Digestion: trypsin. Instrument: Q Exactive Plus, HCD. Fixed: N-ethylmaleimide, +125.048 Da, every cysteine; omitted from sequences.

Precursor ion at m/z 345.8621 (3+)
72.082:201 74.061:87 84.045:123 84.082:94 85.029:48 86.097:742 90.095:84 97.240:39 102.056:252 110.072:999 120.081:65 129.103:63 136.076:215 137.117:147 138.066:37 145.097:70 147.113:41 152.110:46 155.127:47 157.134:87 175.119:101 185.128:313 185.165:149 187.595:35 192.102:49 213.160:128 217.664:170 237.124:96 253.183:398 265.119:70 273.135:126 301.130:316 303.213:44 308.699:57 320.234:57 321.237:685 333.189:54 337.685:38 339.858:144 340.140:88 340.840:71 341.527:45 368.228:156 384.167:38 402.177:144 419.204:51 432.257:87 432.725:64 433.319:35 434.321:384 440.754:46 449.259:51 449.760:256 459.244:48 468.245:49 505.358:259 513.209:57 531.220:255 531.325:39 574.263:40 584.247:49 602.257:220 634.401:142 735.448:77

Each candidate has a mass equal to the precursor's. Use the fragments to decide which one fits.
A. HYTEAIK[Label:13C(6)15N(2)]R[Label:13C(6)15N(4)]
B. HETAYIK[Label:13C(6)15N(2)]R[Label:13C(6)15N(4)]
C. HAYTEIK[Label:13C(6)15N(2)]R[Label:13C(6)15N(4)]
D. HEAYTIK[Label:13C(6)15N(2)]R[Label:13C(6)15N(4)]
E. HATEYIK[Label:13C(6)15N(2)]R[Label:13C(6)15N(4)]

(A)

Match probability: 0.99
Identified fragments: 185.128 y1, 321.237 y2, 434.321 y3, 217.664 y3 2+, 505.358 y4, 253.183 y4 2+, 634.401 y5, 735.448 y6, 368.228 y6 2+, 449.760 y7 2+, 301.130 b2, 402.177 b3, 531.220 b4, 602.257 b5, 308.699 y5-H2O 2+, 440.754 y7-H2O 2+, 384.167 b3-H2O, 513.209 b4-H2O, 584.247 b5-H2O, 273.135 a2, 574.263 a5, 339.858 parent-H2O 3+, 237.124 internal-YT-CO, 265.119 internal-YT, 74.061 imm(T), 84.045 imm(E-H2O), 86.097 imm(L/I), 102.056 imm(E), 110.072 imm(H), 136.076 imm(Y)